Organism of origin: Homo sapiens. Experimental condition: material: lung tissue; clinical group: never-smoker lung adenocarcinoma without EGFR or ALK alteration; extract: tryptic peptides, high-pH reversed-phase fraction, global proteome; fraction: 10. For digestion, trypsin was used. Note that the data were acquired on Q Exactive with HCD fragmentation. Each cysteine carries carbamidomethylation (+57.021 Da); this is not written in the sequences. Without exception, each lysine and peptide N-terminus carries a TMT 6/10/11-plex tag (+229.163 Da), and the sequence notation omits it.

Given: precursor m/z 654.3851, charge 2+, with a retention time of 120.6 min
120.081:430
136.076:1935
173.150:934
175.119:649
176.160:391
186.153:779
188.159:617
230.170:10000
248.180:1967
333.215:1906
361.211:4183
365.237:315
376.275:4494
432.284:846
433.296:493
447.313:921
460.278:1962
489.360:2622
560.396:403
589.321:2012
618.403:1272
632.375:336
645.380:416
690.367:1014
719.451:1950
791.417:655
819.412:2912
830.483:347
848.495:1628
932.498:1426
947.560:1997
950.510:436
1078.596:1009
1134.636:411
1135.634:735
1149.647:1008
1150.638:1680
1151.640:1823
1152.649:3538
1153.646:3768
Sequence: MVETELK (99%)
Elemental formula: C52[13C]8H104N10[15N]2O17S | Intensity explained: 63% | Cleavages seen: 6 of 6 | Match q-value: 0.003 | Termini: one end was not made by the enzyme | Stretches of unproven order: none
Fragment assignments: y1+ 376.275 | y2+ 489.360 | y3+ 618.403 | y4+ 719.451 | y5+ 848.495 | y6+ 947.560 | b1+ 361.211 | b2+ 460.278 | b3+ 589.321 | b4+ 690.367 | b5+ 819.412 | b6+ 932.498 | y5-H2O+ 830.483 | a1+ 333.215 | a2+ 432.284 | a5+ 791.417 | parent-H2O++ 645.380 | whole tag 230.170